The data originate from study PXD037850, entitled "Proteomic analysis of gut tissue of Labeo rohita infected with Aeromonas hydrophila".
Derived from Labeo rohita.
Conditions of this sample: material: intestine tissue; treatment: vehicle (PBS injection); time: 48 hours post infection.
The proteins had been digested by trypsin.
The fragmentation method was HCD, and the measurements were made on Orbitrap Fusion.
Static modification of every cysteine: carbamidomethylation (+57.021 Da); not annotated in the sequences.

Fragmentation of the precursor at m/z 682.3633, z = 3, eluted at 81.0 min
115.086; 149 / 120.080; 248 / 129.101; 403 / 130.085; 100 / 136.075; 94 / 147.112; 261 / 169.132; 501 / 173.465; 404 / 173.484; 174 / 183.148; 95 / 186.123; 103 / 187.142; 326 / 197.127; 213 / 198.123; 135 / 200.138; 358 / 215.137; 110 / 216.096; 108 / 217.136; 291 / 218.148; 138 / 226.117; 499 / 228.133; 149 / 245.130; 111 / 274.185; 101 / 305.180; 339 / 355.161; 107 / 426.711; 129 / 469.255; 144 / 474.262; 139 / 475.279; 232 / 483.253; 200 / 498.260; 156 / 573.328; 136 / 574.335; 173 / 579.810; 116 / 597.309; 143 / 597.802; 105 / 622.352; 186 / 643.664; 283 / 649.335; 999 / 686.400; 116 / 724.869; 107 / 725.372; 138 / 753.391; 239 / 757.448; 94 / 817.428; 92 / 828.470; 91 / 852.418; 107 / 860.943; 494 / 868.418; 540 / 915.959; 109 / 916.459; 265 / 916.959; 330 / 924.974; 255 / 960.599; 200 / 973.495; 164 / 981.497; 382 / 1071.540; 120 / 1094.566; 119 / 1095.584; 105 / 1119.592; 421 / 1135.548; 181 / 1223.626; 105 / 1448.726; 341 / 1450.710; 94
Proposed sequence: VPQSGKPQELLDMFGISAK - 99%
Calculated mass: 2044.0663 Da
Intensity explained: 58%
Bond coverage: 14 of 18
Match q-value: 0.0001
Stretches of unproven order: G5-K6, P7-Q8, E9-L10, G15-I16
Matched peaks: 649.34 -> y18³⁺, 868.42 -> y8, 169.13 -> a2, 860.94 -> y16²⁺, 129.10 -> y1-H2O, 981.50 -> y9, 200.14 -> y2-H2O, 1448.73 -> y13, 305.18 -> y3, 916.96 -> y17-NH3²⁺+i, 916.46 -> y17-NH3²⁺, 147.11 -> y1, 924.97 -> y17²⁺, 120.08 -> F immonium, 753.39 -> y7, 475.28 -> y5, 197.13 -> b2, 483.25 -> KPQE internal, 622.35 -> y6, 973.50 -> y18²⁺, 498.26 -> PQSGK internal, 218.15 -> y2, 725.37 -> y13²⁺+i, 915.96 -> y17-H2O²⁺, 355.16 -> PQE internal, 724.87 -> y13²⁺, 1223.63 -> y11, 130.09 -> y1-NH3, 817.43 -> y15²⁺